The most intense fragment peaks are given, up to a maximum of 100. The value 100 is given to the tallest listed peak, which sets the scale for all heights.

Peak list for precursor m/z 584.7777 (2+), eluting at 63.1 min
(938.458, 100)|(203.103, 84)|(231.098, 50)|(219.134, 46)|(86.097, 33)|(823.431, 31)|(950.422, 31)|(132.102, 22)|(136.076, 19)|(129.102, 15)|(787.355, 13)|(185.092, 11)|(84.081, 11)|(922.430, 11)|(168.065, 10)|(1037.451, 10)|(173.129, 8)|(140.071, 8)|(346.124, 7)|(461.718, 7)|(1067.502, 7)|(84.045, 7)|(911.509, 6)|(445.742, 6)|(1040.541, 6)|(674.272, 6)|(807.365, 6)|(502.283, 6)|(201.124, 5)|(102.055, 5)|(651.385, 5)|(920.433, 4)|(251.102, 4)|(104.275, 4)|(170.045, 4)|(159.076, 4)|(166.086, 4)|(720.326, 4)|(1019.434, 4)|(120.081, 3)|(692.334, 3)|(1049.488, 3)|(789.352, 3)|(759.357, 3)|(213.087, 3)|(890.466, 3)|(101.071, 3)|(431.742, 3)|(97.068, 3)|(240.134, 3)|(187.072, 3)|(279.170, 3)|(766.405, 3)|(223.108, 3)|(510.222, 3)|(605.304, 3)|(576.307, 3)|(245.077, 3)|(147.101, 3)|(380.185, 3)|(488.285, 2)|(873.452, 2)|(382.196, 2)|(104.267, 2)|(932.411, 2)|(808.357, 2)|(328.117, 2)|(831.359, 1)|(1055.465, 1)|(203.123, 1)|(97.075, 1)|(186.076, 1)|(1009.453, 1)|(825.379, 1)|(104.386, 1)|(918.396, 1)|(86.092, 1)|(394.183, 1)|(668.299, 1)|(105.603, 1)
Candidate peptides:
- TEDGDRLYSL (very strong)
Chemical formula: C49H77N13O20
Mass error: +0.1 ppm
Backbone bonds with an ion: 9 of 9
Protein: Centromere/kinetochore protein zw10 homolog (ZW10, O43264)
Measured neutral mass: 1167.541 Da
Stretches of unproven order: none
Peak identities: 132.102 y1 | 219.134 y2 | 382.196 y3 | 651.385 y5 | 766.405 y6 | 823.431 y7 | 938.458 y8 | 1067.502 y9 | 231.098 b2 | 346.124 b3 | 674.272 b6 | 787.355 b7 | 394.183 b7 2+ | 950.422 b8 | 1037.451 b9 | 201.124 y2-H2O | 1049.488 y9-H2O | 213.087 b2-H2O | 328.117 b3-H2O | 932.411 b8-H2O | 1019.434 b9-H2O | 510.222 b9-H2O 2+ | 203.103 a2 | 922.430 a8 | 1009.453 a9 | 223.108 internal YS-CO | 245.077 internal ED | 251.102 internal YS | 84.045 immonium E-H2O | 86.097 immonium L/I | 102.055 immonium E | 136.076 immonium Y

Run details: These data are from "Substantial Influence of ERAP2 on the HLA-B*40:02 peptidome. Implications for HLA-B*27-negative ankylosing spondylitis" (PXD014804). Sample origin: Homo sapiens. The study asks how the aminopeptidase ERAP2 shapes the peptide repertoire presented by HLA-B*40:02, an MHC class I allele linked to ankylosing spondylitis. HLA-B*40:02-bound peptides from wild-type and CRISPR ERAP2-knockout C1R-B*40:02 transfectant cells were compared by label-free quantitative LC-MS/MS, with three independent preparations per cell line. The peptides were not produced by a protease digestion step. The fragmentation method was HCD, and the measurements were made on Q Exactive.